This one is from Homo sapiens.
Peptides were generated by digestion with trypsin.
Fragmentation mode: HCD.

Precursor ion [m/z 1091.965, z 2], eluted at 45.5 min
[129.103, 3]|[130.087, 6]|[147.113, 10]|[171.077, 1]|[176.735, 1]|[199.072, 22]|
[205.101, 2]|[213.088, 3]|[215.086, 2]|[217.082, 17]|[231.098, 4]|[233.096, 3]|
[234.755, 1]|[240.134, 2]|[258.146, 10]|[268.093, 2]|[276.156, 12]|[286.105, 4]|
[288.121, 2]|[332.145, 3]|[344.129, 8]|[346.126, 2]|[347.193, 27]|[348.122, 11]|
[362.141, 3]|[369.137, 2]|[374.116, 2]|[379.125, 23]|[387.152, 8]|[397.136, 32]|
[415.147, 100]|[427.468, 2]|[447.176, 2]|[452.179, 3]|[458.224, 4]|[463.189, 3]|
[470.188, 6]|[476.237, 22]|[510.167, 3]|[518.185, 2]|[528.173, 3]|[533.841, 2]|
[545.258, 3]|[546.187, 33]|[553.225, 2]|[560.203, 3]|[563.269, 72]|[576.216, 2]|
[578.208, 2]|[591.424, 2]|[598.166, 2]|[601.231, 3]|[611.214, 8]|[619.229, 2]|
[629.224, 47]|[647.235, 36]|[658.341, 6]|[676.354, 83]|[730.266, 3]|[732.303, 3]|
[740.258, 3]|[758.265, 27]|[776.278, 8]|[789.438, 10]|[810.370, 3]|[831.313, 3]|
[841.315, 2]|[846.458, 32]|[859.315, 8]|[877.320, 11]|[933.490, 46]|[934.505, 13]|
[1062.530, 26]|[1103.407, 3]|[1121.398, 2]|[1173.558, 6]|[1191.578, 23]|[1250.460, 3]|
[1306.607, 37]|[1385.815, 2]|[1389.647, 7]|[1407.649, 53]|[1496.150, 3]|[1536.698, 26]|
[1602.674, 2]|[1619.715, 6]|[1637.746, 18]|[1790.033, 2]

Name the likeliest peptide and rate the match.
[Gln->pyro-Glu]-QSSEMTETDEESGILSEAEK
Estimated confidence: almost certain, 99%

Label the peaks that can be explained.
147.113  y1
276.156  y2
347.193  y3
476.237  y4
563.269  y5
676.354  y6
789.438  y7
846.458  y8
933.490  y9
1062.530  y10
1191.578  y11
1306.607  y12
1407.649  y13
1536.698  y14
1637.746  y15
199.072  b2
286.105  b3
415.147  b4
546.187  b5
647.235  b6
776.278  b7
877.320  b8
1121.398  b10
129.103  y1-H2O
130.087  y1-NH3
258.146  y2-H2O
458.224  y4-H2O
545.258  y5-H2O
658.341  y6-H2O
1173.558  y11-H2O
1389.647  y13-H2O
810.370  y15-H2O^2
268.093  b3-H2O
397.136  b4-H2O
528.173  b5-H2O
629.224  b6-H2O
758.265  b7-H2O
859.315  b8-H2O
171.077  a2
387.152  a4
205.101  int. MT-CO
213.088  int. TE-H2O
215.086  int. MT-H2O
217.082  int. SE
231.098  int. TE
233.096  int. MT
288.121  int. SEA
332.145  int. TET
344.129  int. EMT-H2O
346.126  int. ETD
348.122  int. SEM
362.141  int. EMT
447.176  int. TETD
463.189  int. MTET